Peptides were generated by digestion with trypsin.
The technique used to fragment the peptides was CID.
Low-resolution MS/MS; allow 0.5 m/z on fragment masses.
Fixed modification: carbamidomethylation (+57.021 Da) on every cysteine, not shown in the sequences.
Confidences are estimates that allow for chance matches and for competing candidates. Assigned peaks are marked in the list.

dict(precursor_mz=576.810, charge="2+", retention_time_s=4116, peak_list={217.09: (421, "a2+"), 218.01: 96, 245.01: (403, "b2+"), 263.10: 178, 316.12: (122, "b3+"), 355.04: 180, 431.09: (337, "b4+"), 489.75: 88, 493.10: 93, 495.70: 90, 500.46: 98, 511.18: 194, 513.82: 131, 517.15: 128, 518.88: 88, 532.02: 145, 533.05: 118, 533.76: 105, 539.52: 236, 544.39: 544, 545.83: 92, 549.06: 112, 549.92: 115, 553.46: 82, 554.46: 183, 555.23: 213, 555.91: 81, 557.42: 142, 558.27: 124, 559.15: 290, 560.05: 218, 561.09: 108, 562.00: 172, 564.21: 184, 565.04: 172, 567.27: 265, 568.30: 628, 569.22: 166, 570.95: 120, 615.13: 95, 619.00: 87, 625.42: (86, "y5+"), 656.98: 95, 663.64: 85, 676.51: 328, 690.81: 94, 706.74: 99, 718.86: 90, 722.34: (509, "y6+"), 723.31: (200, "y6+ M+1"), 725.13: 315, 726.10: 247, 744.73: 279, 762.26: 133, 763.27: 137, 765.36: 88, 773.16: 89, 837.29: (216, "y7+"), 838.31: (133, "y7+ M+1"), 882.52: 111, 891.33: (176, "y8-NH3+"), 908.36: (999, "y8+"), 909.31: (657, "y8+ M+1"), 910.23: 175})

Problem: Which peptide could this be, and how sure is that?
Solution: MLADPAFLFK
Conf.: 99%
Next best: none found

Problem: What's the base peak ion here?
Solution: The peak at m/z 908.36 comes from y8+, that is, the last 8 residues (ADPAFLFK), charge 1+.